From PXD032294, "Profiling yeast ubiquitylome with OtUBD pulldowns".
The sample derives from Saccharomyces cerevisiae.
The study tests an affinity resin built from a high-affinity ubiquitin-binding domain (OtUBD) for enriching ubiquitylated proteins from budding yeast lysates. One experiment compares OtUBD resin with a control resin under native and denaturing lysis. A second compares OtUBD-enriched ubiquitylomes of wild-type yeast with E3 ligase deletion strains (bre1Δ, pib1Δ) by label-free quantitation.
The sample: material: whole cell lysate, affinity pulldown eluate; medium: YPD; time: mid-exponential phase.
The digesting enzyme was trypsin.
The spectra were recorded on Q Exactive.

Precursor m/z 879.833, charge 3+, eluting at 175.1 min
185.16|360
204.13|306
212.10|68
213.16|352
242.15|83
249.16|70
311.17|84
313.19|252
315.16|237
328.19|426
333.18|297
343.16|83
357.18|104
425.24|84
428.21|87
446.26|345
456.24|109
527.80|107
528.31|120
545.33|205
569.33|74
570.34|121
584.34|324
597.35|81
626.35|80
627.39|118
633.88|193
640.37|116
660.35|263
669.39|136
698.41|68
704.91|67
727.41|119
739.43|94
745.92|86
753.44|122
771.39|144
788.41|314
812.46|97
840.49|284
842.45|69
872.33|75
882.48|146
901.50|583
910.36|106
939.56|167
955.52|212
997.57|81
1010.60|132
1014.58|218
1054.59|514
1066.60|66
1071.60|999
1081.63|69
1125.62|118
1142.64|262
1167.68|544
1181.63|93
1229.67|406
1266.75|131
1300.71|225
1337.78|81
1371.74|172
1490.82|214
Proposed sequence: VLDPSKPFLGLVAASAGILQDVIEGK [99%]
Elemental formula: C121H201N29O36
Theoretical neutral mass: 2636.4789 Da
Share of listed intensity explained: 76%
Species: Saccharomyces cerevisiae
Observed mass: 2636.477 Da
Matched peaks:
y2 +GK: 204.13
y3 +E: 333.18
y4 +I: 446.26
y5 +V: 545.33
y6 +D: 660.35
y7 +Q: 788.41
y8 +L: 901.50
y9 +I: 1014.58
y10 +G: 1071.60
y11 +A: 1142.64
y12 +S: 1229.67
y13 +A: 1300.71
y14 +A: 1371.74
b2 +VL: 213.16
b3 +D: 328.19
b4 +P: 425.24
b6 +SK: 640.37
b9 +PFL: 997.57
b10 +G: 1054.59
b10²⁺: 527.80
b11 +L: 1167.68
b11²⁺: 584.34
b12 +V: 1266.75
b12²⁺: 633.88
b13 +A: 1337.78
b13²⁺: 669.39
b14²⁺ +A: 704.91
b17²⁺ +SAG: 812.46
y3-H2O: 315.16
y7-NH3: 771.39
a2: 185.16
internal LQ: 242.15
internal PSK: 313.19
internal QDV: 343.16
internal LQD: 357.18
internal PFLGL: 528.31
internal PFLGLV: 627.39